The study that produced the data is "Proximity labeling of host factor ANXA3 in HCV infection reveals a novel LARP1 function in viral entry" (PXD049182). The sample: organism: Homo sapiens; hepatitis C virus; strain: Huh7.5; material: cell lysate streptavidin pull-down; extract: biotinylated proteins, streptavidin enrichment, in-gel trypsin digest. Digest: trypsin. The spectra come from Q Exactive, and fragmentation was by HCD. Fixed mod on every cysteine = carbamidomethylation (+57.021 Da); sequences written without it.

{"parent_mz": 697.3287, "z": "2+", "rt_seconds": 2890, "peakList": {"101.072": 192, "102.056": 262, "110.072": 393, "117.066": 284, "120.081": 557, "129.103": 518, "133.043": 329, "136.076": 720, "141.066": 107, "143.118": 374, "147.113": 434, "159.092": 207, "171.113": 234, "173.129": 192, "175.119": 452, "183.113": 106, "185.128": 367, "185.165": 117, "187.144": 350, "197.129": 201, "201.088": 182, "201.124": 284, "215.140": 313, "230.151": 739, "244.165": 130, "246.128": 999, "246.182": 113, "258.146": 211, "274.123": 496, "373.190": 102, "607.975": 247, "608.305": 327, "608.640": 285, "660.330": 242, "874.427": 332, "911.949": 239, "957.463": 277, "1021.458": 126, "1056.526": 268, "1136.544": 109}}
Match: CLVM[Oxidation]DVQAFER[Label:13C(6)15N(4)]
Est. probability: 99%
PTMs: oxidation on M4 and a heavy SILAC label on R11 | Elemental formula: C52[13C]6H94N12[15N]4O19S2 | Precursor mass error: +1.7 ppm | Explained intensity: 39% | Residues the ladder does not order: C1-L2, D5-V6, Q7-E10
Ions assigned:
101.07,Q immonium
102.06,E immonium
120.08,F immonium
133.04,a1
185.13,y1
246.13,a2
274.12,b2
373.19,b3
608.31,y10-H2O(2+)
660.33,y5
874.43,y7
957.46,y8-CH4SO
1021.46,y8
1056.53,y9-CH4SO